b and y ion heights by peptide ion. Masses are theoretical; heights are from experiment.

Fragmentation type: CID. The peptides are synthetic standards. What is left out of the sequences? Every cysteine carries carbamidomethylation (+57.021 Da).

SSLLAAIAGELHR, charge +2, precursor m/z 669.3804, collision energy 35
  288.155, 6 "b3"
  312.178, 9 "y2"
  341.685, 3 "y6++"
  398.227, 1 "y7++"
  401.239, 5 "b4"
  425.262, 14 "y3"
  433.746, 1 "y8++"
  469.264, 6 "y9++"
  472.277, 8 "b5"
  525.806, 28 "y10++"
  543.314, 25 "b6"
  554.305, 14 "y4"
  582.325, 5 "b12++"
  582.348, 5 "y11++"
  611.326, 100 "y5"
  625.864, 2 "y12++"
  656.398, 11 "b7"
  682.363, 88 "y6"
  727.435, 13 "b8"
  784.456, 4 "b9"
  795.447, 53 "y7"
  866.484, 58 "y8"
  913.499, 6 "b10"
  937.521, 43 "y9"
  1026.583, 4 "b11"
  1050.605, 6 "y10"
  1163.642, 13 "b12"
  1163.690, 13 "y11"
  1250.722, 1 "y12"

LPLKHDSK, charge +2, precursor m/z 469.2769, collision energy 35
  147.113, 4 "y1"
  211.144, 7 "b2"
  234.145, 58 "y2"
  243.619, 1 "y4++"
  295.195, 1 "b5++"
  307.666, 1 "y5++"
  324.228, 5 "b3"
  349.172, 5 "y3"
  352.708, 1 "b6++"
  364.208, 5 "y6++"
  396.224, 3 "b7++"
  412.735, 68 "y7++"
  452.323, 21 "b4"
  486.231, 16 "y4"
  589.382, 1 "b5"
  614.326, 9 "y5"
  704.409, 100 "b6"
  727.410, 16 "y6"
  791.441, 10 "b7"
  824.462, 7 "y7"

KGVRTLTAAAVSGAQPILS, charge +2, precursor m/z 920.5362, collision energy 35
  285.192, 1 "b3"
  332.218, 1 "y3"
  429.271, 16 "y4"
  441.293, 1 "b4"
  485.296, 1 "b10++"
  534.830, 1 "b11++"
  542.341, 1 "b5"
  557.329, 3 "y5"
  578.346, 1 "b12++"
  606.857, 1 "b13++"
  628.366, 2 "y6"
  642.375, 3 "b14++"
  655.425, 4 "b6"
  685.388, 2 "y7"
  706.404, 11 "b15++"
  754.931, 6 "b16++"
  756.473, 2 "b7"
  772.420, 8 "y8"
  778.444, 1 "y16++"
  811.473, 39 "b17++"
  827.510, 6 "b8"
  856.489, 5 "y18++"
  868.015, 100 "b18++"
  871.488, 5 "y9"
  898.547, 12 "b9"
  942.525, 3 "y10"
  969.584, 9 "b10"
  1013.563, 2 "y11"
  1068.652, 29 "b11"
  1084.600, 1 "y12"
  1155.684, 5 "b12"
  1185.647, 1 "y13"
  1212.706, 3 "b13"
  1283.743, 15 "b14"
  1298.731, 1 "y14"
  1399.779, 1 "y15"
  1411.802, 48 "b15"
  1508.854, 1 "b16"
  1555.880, 1 "y16"
  1654.949, 1 "y17"
  1711.970, 1 "y18"